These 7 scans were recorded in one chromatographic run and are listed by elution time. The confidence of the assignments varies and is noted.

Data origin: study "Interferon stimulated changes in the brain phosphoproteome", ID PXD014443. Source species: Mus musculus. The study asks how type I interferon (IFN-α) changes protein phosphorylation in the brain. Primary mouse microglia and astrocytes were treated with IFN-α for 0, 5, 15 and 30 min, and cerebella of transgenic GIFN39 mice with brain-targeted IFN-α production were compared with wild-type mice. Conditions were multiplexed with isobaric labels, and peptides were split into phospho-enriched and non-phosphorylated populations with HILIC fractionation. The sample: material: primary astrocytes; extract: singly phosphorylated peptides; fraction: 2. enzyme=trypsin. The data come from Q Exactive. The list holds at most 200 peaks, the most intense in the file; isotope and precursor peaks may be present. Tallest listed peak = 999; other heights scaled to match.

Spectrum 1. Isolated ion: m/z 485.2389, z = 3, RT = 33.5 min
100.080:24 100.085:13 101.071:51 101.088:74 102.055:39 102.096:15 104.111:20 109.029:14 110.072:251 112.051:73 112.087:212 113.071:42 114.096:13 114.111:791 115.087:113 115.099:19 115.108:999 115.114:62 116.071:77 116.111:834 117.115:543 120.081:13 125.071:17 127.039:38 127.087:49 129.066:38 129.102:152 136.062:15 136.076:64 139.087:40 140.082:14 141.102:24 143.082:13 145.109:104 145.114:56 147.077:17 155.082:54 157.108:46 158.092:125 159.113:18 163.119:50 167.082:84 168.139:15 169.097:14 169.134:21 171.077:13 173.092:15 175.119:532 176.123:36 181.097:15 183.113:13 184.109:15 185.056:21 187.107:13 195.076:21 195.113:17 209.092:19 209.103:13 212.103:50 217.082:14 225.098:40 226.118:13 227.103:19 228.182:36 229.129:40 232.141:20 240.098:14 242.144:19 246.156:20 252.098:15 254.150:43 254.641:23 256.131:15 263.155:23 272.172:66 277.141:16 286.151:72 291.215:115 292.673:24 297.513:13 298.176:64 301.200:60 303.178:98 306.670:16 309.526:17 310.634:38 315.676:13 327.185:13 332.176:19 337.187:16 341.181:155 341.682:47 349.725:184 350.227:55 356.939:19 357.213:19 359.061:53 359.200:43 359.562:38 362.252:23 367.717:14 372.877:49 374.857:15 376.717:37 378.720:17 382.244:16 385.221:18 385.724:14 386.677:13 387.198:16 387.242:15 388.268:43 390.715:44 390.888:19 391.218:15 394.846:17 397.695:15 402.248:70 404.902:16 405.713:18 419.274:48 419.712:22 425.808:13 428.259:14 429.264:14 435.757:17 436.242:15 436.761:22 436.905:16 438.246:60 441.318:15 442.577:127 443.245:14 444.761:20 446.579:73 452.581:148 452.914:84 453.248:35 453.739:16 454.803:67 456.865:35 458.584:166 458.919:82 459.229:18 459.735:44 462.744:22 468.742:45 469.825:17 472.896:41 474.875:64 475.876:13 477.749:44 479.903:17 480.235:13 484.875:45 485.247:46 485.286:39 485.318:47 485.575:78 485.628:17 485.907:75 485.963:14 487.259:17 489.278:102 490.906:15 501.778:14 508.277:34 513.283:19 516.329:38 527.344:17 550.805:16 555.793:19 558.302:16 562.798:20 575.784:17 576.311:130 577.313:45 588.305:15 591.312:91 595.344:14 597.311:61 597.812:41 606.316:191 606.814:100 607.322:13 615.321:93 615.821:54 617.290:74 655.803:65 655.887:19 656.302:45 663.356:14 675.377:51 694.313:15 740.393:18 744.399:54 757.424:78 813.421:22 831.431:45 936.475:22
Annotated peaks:
115.108 → tag reporter
116.111 → tag reporter
114.111 → tag reporter
117.115 → tag reporter
175.119 → y1
110.072 → imm. H
112.087 → imm. R-NH3
341.181 → b5-H3PO4 2+
452.581 → precursor-H3PO4 3+
576.311 → y6
158.092 → y1-NH3
145.109 → whole tag
489.278 → y5
303.178 → y3
591.312 → b11-H3PO4 2+
452.914 → precursor-H3PO4 3+ iso1
286.151 → y3-NH3
402.248 → y4
115.114 → tag reporter
744.399 → y8-H3PO4
675.377 → y7
341.682 → b5-H3PO4 2+ iso1
157.108 → y1-H2O
577.313 → y6 iso1
831.431 → y9-H3PO4
390.715 → b6-H3PO4 2+
477.749 → b8-H3PO4 2+
254.150 → b3-H2O 2+
229.129 → y2-NH3
176.123 → y1 iso1
453.248 → precursor-H3PO4 3+ iso2
508.277 → b3-NH3
263.155 → b3 2+
254.641 → b3-NH3 2+
232.141 → b1
246.156 → y2
562.798 → y11-H3PO4 2+
555.793 → b10-H3PO4 2+
385.221 → y4-NH3
306.670 → b4 2+
558.302 → y6-H2O
391.218 → b6-H3PO4 2+ iso1
Sequences that fit:
- [+144.1021]-SHRSS[+79.9663]VSSVGAR (confidence 90%)
- [+144.1021]-SHRS[+79.9663]SVSSVGAR (confidence 10%)

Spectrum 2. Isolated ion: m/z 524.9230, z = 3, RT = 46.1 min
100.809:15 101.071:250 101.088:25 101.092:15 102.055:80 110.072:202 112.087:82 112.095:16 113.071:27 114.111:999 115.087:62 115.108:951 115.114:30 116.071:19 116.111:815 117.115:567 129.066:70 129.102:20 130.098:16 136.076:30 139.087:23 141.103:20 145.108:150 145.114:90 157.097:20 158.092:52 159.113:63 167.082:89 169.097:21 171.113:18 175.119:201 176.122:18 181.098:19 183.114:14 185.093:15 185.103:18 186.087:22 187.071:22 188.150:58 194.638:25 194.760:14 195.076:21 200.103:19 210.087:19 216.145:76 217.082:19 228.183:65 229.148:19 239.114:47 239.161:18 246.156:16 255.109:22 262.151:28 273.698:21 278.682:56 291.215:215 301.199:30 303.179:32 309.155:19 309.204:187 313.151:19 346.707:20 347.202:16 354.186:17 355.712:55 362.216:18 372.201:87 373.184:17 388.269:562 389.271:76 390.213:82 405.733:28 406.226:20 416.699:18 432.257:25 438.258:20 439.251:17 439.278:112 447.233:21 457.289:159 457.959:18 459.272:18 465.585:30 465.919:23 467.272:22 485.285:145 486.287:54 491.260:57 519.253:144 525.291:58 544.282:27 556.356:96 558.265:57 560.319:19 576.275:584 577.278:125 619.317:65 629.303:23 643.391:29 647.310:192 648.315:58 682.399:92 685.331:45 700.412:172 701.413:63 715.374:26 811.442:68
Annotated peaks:
114.111 → tag reporter
115.108 → tag reporter
116.111 → tag reporter
576.275 → b5
117.115 → tag reporter
388.269 → y2
101.071 → imm. Q
291.215 → y1
647.310 → b6
700.412 → y6-H3PO4
457.289 → y3-H3PO4
145.108 → whole tag
519.253 → b4
577.278 → b5 iso1
556.356 → y4-H3PO4
372.201 → b3-H2O
390.213 → b3
102.055 → imm. E
389.271 → y2 iso1
216.145 → b1
129.066 → GA internal
619.317 → a6
701.413 → y6-H3PO4 iso1
188.150 → a1
648.315 → b6 iso1
491.260 → a4
558.265 → b5-H2O
278.682 → y4-H3PO4 2+
158.092 → QG-CO internal
303.179 → b2
115.114 → tag reporter
643.391 → y5-H3PO4
194.638 → y2 2+
629.303 → b6-H2O
186.087 → QG internal
187.071 → EG internal
217.082 → SE internal
200.103 → AQ internal
229.148 → y3-H3PO4 2+
362.216 → a3
Sequences that fit:
- [+144.1021]-ASSEGAQGSVS[+79.9663]PK[+144.1021] (confidence 99%)

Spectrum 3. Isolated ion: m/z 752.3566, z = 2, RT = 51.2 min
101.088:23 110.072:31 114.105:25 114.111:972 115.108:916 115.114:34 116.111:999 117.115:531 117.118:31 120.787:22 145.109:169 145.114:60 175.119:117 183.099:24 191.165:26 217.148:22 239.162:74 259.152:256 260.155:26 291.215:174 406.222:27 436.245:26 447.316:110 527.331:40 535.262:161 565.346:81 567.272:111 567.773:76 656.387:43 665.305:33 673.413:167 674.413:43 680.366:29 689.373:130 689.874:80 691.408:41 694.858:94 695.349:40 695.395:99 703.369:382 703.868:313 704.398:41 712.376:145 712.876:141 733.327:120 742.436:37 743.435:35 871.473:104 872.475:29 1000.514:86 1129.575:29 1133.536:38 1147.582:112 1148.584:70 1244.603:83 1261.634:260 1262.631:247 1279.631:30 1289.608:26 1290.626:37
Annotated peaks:
116.111 → tag reporter
114.111 → tag reporter
115.108 → tag reporter
117.115 → tag reporter
703.369 → precursor-H3PO4 2+
703.868 → precursor-H3PO4 2+ iso1
259.152 → b1
291.215 → y1
145.109 → whole tag
673.413 → y4
535.262 → b3
733.327 → b5-H3PO4
1147.582 → y8-H3PO4
447.316 → y2
871.473 → y6-H3PO4
1000.514 → y7-H3PO4
1148.584 → y8-H3PO4 iso1
656.387 → y4-NH3
674.413 → y4 iso1
742.436 → y5-H3PO4
743.435 → y5-H3PO4 iso1
115.114 → tag reporter
117.118 → tag reporter
872.475 → y6-H3PO4 iso1
406.222 → b2
436.245 → y6-H3PO4 2+
260.155 → b1 iso1
114.105 → tag reporter
Sequences that fit:
- [+144.1021]-NFEES[+79.9663]PERK[+144.1021] (confidence 99%)

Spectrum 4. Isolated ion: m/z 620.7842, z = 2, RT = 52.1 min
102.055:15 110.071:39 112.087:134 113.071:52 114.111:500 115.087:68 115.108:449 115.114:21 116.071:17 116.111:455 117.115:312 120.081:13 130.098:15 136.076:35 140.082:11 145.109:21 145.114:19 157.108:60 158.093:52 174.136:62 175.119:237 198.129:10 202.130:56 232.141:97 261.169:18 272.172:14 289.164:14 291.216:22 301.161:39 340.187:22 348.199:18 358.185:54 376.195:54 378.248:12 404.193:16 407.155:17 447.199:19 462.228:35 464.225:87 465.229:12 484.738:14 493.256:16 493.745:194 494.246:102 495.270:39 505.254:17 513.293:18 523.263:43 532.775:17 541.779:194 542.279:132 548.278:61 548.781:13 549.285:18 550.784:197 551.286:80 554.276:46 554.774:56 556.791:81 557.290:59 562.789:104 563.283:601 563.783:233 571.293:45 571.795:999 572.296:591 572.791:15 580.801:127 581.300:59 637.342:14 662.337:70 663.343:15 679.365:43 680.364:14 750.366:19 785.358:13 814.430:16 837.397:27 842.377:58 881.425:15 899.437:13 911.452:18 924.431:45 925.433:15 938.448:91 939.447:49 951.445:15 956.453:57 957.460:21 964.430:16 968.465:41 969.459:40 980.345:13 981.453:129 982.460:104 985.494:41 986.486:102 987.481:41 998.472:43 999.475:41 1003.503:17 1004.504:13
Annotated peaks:
571.795 → precursor-H3PO4 2+
572.296 → precursor-H3PO4 2+ iso1
114.111 → tag reporter
116.111 → tag reporter
115.108 → tag reporter
117.115 → tag reporter
175.119 → y1
112.087 → imm. R-NH3
232.141 → y2
464.225 → y4-H3PO4
662.337 → b5-NH3
174.136 → a1
157.108 → y1-H2O
202.130 → b1
358.185 → b3-H2O
376.195 → b3
158.093 → y1-NH3
554.276 → SFRY internal
523.263 → b4
679.365 → b5
968.465 → b8-H3PO4
495.270 → a4
301.161 → y3-H3PO4
136.076 → imm. Y
340.187 → b5 2+
115.114 → tag reporter
145.109 → whole tag
911.452 → b7-H3PO4
348.199 → a3
261.169 → a2
505.254 → b4-H2O
663.343 → b5-NH3 iso1
680.364 → b5 iso1
289.164 → b2
484.738 → b8-H3PO4 2+
120.081 → imm. F
465.229 → y4-H3PO4 iso1
Sequences that fit:
- [+144.1021]-GSSFRYS[+79.9663]GR (confidence 99%)

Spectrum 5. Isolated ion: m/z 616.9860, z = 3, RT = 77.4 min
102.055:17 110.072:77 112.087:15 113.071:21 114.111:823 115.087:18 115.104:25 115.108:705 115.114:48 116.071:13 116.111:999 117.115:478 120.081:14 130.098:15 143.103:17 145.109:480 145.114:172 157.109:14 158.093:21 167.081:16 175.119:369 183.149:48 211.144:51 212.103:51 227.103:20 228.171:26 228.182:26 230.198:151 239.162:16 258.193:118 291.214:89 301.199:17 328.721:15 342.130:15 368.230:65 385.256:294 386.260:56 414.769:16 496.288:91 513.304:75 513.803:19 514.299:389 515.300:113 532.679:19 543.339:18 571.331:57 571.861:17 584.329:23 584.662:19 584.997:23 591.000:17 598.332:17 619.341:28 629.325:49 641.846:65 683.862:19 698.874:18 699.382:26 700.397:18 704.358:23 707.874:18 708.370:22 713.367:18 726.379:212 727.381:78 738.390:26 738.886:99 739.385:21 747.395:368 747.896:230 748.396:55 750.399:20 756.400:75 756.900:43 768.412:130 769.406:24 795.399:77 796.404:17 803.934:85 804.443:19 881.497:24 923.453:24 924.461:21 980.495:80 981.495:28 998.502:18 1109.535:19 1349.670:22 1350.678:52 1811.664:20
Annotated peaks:
116.111 → tag reporter
114.111 → tag reporter
115.108 → tag reporter
145.109 → whole tag
117.115 → tag reporter
514.299 → y4
175.119 → y1
747.395 → y12-H3PO4 2+
385.256 → y3
747.896 → y12-H3PO4 2+ iso1
726.379 → y6
230.198 → a1
258.193 → b1
515.300 → y4 iso1
496.288 → y4-H2O
727.381 → y6 iso1
795.399 → y7-H3PO4
513.304 → b7-H3PO4 2+
368.230 → y3-NH3
641.846 → y10-H3PO4 2+
571.331 → PNSK[+144.1021] internal
386.260 → y3 iso1
748.396 → y12-H3PO4 2+ iso2
211.144 → PL internal
212.103 → PN internal
629.325 → y5
115.114 → tag reporter
183.149 → PL-CO internal
619.341 → b9-H3PO4 2+
115.104 → tag reporter
923.453 → y8-H3PO4
584.329 → precursor-H3PO4 3+
584.997 → precursor-H3PO4 3+ iso2
708.370 → y6-H2O
158.093 → y1-NH3
924.461 → y8-H3PO4 iso1
227.103 → EP internal
513.803 → b7-H3PO4 2+ iso1
683.862 → b10-H3PO4 2+
584.662 → precursor-H3PO4 3+ iso1
698.874 → y11-H3PO4 2+
102.055 → imm. E
598.332 → y9-H3PO4 2+
796.404 → y7-H3PO4 iso1
342.130 → PDE internal
112.087 → imm. R-NH3
157.109 → y1-H2O
Sequences that fit:
- [+144.1021]-LPNSK[+144.1021]QS[+79.9663]PDEPLR (confidence 99%)

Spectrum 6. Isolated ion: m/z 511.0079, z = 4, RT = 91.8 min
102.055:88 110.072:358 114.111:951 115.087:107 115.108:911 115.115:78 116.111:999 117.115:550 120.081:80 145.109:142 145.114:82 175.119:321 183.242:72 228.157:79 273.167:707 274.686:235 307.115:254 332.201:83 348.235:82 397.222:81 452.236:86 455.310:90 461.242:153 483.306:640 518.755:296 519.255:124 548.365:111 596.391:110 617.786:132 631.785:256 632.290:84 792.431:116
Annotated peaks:
116.111 → tag reporter
114.111 → tag reporter
115.108 → tag reporter
273.167 → b1
483.306 → b3
117.115 → tag reporter
175.119 → y1
518.755 → y7 2+
274.686 → y3 2+
461.242 → y6 2+
145.109 → whole tag
617.786 → y9-H3PO4 2+
519.255 → y7 2+ iso1
792.431 → y5
548.365 → y3
596.391 → b4
455.310 → a3
102.055 → imm. E
452.236 → y6-H2O 2+
332.201 → y4 2+
115.115 → tag reporter
Sequences that fit:
- [+144.1021]-QPLLLS[+79.9663]EDEEDTK[+144.1021]R (confidence 99%)

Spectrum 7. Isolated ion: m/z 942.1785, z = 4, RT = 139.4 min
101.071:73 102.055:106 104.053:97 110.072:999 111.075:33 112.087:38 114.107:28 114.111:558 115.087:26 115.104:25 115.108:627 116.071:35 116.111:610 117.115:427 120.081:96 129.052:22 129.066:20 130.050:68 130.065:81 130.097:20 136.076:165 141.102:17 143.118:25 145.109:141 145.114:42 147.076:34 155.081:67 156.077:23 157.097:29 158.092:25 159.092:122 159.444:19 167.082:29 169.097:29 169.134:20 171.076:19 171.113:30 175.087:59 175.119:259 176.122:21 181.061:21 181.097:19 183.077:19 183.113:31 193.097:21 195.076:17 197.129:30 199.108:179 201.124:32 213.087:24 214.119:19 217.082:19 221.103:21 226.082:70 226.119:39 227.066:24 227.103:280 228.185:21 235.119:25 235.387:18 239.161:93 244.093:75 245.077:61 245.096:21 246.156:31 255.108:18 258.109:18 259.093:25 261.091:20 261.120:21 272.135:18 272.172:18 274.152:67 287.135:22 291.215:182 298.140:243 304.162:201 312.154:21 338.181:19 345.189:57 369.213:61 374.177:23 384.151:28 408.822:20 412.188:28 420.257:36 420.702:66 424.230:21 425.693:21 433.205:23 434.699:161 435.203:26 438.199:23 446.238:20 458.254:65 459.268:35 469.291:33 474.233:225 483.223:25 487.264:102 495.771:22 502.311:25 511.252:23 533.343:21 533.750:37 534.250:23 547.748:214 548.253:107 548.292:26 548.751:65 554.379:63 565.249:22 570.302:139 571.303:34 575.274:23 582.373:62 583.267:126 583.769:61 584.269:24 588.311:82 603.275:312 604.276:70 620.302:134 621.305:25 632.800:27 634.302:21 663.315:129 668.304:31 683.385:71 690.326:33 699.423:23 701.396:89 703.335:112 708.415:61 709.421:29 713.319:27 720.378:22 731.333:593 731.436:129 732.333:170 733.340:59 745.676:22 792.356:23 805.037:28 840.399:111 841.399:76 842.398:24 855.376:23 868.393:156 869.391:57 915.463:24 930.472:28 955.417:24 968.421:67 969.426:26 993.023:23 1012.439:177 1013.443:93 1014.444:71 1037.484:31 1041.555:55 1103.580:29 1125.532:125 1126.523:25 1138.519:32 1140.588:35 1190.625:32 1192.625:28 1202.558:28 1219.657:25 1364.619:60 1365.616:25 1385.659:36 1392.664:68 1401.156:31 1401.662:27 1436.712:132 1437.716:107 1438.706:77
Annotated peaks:
110.072 → imm. H
115.108 → tag reporter
116.111 → tag reporter
731.333 → b5
114.111 → tag reporter
117.115 → tag reporter
603.275 → b4
227.103 → PE internal
175.119 → y1
298.140 → PEA internal
474.233 → b3
547.748 → b8 2+
304.162 → y2
199.108 → PT internal
1012.439 → y8
732.333 → b5 iso1
136.076 → imm. Y
434.699 → b6 2+
868.393 → b6
145.109 → whole tag
1436.712 → y12
663.315 → y5
583.267 → b9 2+
1125.532 → y9
159.092 → imm. W
703.335 → a5
840.399 → a6
1437.716 → y12 iso1
548.253 → b8 2+ iso1
102.055 → imm. E
104.053 → imm. M
1013.443 → y8 iso1
841.399 → a6 iso1
101.071 → imm. Q
1014.444 → y8 iso2
604.276 → b4 iso1
274.152 → b1
548.751 → b8 2+ iso2
583.769 → b9 2+ iso1
245.077 → ED internal
733.340 → b5 iso2
869.391 → b6 iso1
345.189 → b2
112.087 → imm. R-NH3
111.075 → imm. H iso1
246.156 → a1
171.113 → AV internal
114.107 → tag reporter
1202.558 → y20-H3PO4 2+
930.472 → y16-H3PO4 2+
632.800 → b10 2+
713.319 → b5-H2O
435.203 → b6 2+ iso1
483.223 → b7 2+
143.118 → AV-CO internal
158.092 → y1-NH3
259.093 → EE internal
115.104 → tag reporter
235.119 → HP internal
584.269 → b9 2+ iso2
227.066 → ED-H2O internal
842.398 → a6 iso2
955.417 → y7
511.252 → PEAVN internal
792.356 → y6
433.205 → y3
287.135 → y2-NH3
425.693 → b6-H2O 2+
176.122 → y1 iso1
446.238 → a3
261.091 → ME internal
217.082 → ED-CO internal
181.097 → PT-H2O internal
214.119 → VN internal
258.109 → EQ internal
272.135 → DR internal
Sequences that fit:
- [+144.1021]-EAEEQHPEAVNWEDRPST[+79.9663]PTILGYEVMEER (confidence 75%)
- [+144.1021]-EAEEQHPEAVNWEDRPS[+79.9663]TPTILGYEVMEER (confidence 25%)